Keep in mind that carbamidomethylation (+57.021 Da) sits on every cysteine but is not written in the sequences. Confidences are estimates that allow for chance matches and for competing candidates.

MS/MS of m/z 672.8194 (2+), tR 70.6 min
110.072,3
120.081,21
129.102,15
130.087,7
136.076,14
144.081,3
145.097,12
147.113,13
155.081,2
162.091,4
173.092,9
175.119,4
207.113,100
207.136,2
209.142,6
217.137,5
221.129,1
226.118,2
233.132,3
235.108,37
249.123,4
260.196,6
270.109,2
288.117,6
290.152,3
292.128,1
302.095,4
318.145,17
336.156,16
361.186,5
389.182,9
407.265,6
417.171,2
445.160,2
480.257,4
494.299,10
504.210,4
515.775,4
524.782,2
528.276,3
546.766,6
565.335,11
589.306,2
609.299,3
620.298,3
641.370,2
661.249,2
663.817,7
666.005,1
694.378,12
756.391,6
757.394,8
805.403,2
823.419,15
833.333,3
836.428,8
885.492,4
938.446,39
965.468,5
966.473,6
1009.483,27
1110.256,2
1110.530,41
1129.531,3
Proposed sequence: SFTADEEASFIK (0.99)
Theoretical neutral mass: 1343.6245 Da
Precursor mass error: -0.2 ppm
Matched intensity: 79%
Bonds covered: 10 of 11
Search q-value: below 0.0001
Observed mass: 1343.624 Da
Residues the ladder does not order: S1-F2
Peak identities: 147.113 y1 | 260.196 y2 | 407.265 y3 | 494.299 y4 | 565.335 y5 | 694.378 y6 | 823.419 y7 | 938.446 y8 | 1009.483 y9 | 1110.530 y10 | 235.108 b2 | 336.156 b3 | 129.102 y1-18 | 130.087 y1-17 | 805.403 y7-18 | 546.766 y10-18^2+ | 620.298 y11-18^2+ | 318.145 b3-18 | 389.182 b4-18 | 504.210 b5-18 | 833.333 b8-18 | 207.113 a2 | 663.817 p-18^2+ | 145.097 internal TA-28 | 155.081 internal TA-18 | 173.092 internal TA | 221.129 internal FT-28 | 249.123 internal FT | 270.109 internal TAD-18 | 288.117 internal TAD | 445.160 internal ADEE | 120.081 immonium F
Probable second peptide in the scan: LREEIDKYEGGLEAFSR (3+), giving 175.119 y1 | 480.257 y4 | 528.276 b4 | 609.299 y5 | 756.391 b6 | 836.428 y8 | 965.468 y9

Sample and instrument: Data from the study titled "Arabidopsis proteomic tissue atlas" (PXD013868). Sample: Arabidopsis thaliana. Sample conditions: strain: Columbia-0; genotype: wild type. The proteins underwent trypsin digestion. Fragment spectra were generated by HCD and measured on Q Exactive HF.